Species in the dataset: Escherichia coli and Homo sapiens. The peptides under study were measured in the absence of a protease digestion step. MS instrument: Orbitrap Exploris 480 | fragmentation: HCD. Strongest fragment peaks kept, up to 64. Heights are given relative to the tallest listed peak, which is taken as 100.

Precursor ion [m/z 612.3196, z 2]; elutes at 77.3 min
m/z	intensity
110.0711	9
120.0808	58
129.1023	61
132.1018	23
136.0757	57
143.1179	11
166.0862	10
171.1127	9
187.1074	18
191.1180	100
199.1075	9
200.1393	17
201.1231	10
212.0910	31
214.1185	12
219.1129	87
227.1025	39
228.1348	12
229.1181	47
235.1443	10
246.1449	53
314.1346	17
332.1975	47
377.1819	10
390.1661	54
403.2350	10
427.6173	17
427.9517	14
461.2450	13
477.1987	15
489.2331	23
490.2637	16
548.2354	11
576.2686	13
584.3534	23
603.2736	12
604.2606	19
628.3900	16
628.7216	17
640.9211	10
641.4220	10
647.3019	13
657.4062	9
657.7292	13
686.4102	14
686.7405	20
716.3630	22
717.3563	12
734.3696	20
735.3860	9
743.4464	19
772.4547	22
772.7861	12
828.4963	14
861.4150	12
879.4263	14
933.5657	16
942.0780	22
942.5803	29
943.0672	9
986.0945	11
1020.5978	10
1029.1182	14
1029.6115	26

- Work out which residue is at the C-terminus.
  Leucine or isoleucine (L/I).

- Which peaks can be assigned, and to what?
  132.1018 y1 +L
246.1449 y2 +N
734.3696 y6
219.1129 b2 +AF
332.1975 b3 +L
403.2350 b4 +A
490.2637 b5 +S
716.3630 b7 +PE
879.4263 b8 +Y
228.1348 y2-18
229.1181 y2-17
861.4150 b8-18
191.1180 a2
199.1075 internal PE-28
214.1185 internal VN
227.1025 internal PE
314.1346 internal SPE
377.1819 internal YVN
390.1661 internal PEY
477.1987 internal SPEY
489.2331 internal PEYV
603.2736 internal PEYVN
120.0808 F immonium
136.0757 Y immonium

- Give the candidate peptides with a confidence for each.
  AFLASPEYVNL - 99%

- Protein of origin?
  Glutathione S-transferase P (GSTP1, P09211, Homo sapiens), residues 192 to 202.

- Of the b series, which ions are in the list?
  b2, b3, b4, b5, b7 and b8.

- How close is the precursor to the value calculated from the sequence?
  Since the calculated m/z is 612.3190, the error works out to +1.0 ppm.